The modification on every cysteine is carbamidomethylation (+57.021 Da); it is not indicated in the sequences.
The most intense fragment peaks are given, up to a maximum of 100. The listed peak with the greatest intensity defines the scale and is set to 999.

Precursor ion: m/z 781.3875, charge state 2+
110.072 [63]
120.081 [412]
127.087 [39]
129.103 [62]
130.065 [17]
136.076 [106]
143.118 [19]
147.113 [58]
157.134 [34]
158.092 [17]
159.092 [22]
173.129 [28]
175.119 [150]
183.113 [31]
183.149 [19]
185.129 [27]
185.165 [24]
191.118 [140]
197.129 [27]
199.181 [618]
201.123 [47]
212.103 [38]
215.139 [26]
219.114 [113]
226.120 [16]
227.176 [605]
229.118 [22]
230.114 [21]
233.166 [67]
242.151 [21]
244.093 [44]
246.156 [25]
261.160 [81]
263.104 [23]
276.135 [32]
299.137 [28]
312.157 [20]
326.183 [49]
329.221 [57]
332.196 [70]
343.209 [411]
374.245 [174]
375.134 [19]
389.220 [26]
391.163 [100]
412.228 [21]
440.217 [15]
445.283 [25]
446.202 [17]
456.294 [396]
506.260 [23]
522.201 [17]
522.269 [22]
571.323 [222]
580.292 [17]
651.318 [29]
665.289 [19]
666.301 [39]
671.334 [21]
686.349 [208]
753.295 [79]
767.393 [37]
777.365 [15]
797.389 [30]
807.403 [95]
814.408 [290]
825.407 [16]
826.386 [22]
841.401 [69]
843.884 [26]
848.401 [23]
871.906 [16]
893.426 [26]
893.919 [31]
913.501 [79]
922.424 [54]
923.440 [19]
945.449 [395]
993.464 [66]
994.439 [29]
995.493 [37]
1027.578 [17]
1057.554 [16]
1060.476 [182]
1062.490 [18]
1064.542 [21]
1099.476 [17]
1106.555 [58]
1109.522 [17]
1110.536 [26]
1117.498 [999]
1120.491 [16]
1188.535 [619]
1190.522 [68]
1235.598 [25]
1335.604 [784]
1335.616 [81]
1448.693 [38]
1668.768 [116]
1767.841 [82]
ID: ILFAGDMQDDLPAR
How sure: 0.99
Theoretical neutral mass: 1560.7606 Da
Mass error: -0.1 ppm
Backbone bonds with an ion: 13 of 13
Protein match: Ribosomal RNA small subunit methyltransferase C (rsmC, A0A7H8U9D0)
Species: Enterobacter cloacae
Order not fixed by the main ion series: none
Peak identities:
* 175.12 = y_1
* 246.16 = y_2
* 343.21 = y_3
* 456.29 = y_4
* 571.32 = y_5
* 686.35 = y_6
* 814.41 = y_7
* 945.45 = y_8
* 1060.48 = y_9
* 1117.50 = y_10
* 1188.54 = y_11
* 1335.60 = y_12
* 1448.69 = y_13
* 227.18 = b_2
* 374.25 = b_3
* 445.28 = b_4
* 158.09 = y_1-NH3
* 326.18 = y_3-NH3
* 199.18 = a_2
* 191.12 = internal-FA-CO
* 201.12 = internal-DL-CO
* 219.11 = internal-FA
* 229.12 = internal-DL
* 233.17 = internal-LF-CO
* 244.09 = internal-QD
* 261.16 = internal-LF
* 276.14 = internal-FAG
* 332.20 = internal-LFA
* 375.13 = internal-DMQ
* 389.22 = internal-LFAG
* 391.16 = internal-FAGD
* 120.08 = immonium F

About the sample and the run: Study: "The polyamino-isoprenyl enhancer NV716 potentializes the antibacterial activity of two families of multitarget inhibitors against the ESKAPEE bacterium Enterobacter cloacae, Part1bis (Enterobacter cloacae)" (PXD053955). The sample was sourced from Enterobacter cloacae. Conditions of this sample: strain: ATCC 23355; material: cell lysate; extract: streptavidin enrichment of click-labelled proteins. Enzyme: trypsin. Instrument used: Q Exactive Plus. Where isotope peaks gave a fragment's charge, it was converted to its singly charged m/z.